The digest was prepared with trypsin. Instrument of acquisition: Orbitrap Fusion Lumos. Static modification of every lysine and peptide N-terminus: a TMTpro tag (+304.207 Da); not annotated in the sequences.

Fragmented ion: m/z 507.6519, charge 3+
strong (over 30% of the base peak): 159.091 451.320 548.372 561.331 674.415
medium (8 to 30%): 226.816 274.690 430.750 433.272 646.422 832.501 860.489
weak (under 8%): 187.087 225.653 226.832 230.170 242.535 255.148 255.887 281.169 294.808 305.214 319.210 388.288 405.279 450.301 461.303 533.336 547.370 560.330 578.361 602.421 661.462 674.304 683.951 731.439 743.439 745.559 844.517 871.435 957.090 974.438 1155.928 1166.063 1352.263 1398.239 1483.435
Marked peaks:
451.320 → y1
548.372 → y2
274.690 → y2++
661.462 → y3
433.272 → b1
561.331 → b2
674.415 → b3
860.489 → b4
405.279 → a1
533.336 → a2
646.422 → a3
832.501 → a4
159.091 → Imm-W
305.214 → tag ion
Suggested sequence: QQLWIPK
ID confidence: 99%
Mods: only the fixed ones; Precursor error: -2.2 ppm; Explained intensity: 73%; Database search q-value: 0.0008; Neutral mass: 1519.934 Da